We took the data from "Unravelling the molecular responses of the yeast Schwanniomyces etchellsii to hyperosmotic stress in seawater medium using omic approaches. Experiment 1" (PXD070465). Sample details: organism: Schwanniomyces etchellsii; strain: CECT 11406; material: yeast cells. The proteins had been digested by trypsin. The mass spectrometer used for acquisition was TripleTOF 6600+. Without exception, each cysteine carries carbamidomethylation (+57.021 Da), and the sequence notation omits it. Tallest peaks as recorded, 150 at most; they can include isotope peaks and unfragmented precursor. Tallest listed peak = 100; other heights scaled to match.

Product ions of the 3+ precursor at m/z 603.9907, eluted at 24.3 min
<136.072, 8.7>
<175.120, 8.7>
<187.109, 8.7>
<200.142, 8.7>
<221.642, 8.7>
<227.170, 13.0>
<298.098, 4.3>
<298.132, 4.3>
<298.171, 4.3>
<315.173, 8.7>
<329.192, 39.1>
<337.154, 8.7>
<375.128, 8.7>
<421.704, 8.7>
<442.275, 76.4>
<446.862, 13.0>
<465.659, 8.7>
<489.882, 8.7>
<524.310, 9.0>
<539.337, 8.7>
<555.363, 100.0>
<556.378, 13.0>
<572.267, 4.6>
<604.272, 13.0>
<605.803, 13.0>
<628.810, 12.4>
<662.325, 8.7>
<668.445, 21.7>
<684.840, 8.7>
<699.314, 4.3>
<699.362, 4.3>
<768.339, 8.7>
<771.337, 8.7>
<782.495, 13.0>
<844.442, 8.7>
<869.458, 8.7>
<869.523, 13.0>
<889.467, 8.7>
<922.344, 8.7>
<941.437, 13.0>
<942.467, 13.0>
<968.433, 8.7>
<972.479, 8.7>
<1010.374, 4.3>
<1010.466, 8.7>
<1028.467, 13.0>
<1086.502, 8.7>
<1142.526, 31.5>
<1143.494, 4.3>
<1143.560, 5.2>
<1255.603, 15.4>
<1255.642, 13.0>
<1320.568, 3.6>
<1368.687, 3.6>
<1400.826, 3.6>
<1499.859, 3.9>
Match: VSDQHFGVASNLLLPGR
Confidence in the match: confident, 99%
Modified residues: none
Molecular formula: C80H128N24O24
Mass error: -1.7 ppm
Matched intensity: 55%
Bond coverage: 9 of 16
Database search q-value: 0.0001
Labelled peaks:
- y1, 175.120
- y3, 329.192
- y4, 442.275
- y4²⁺, 221.642
- y5, 555.363
- y6, 668.445
- y7, 782.495
- y8, 869.523
- b2, 187.109
- b7, 771.337
- b9, 941.437
- b10, 1028.467
- b11, 1142.526
- b12, 1255.603
- b13, 1368.687
- b13²⁺, 684.840
- b10-H2O, 1010.466